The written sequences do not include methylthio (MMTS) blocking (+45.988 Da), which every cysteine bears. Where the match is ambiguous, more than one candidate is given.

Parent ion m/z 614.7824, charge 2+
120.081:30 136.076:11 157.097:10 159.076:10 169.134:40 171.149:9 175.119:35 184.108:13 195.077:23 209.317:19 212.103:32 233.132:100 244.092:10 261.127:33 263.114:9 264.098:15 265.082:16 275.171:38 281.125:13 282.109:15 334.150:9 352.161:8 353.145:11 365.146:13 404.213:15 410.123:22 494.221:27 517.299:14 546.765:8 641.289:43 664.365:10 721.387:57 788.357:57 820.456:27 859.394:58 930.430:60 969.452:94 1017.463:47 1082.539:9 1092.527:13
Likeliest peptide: NPSAAFFCVAR 99%
Formula: C54H81N15O14S2
Calculated monoisotopic mass: 1227.5529 Da
Intensity explained: 44%
Backbone bonds with an ion: 7 of 10
Fragment matches: 120.081: immonium F; 159.076: SA internal; 175.119: y1; 184.108: a2; 195.077: b2-17; 212.103: b2; 281.125: b3-18; 282.109: b3-17; 352.161: b4-18; 353.145: b4-17; 494.221: y4; 641.289: y5; 788.357: y6; 859.394: y7; 930.430: y8; 1017.463: y9

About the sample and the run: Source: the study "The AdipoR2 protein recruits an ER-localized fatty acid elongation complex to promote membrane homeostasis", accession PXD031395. Organisms in this study: Caenorhabditis elegans and Homo sapiens. Sample conditions: strain: HEK293; material: cells; genotype: HA::AdipoR2 stable expression; extract: anti-HA immunoprecipitate; method: Q Exactive HF, HCD. The digestion used trypsin. Fragmentation technique: HCD.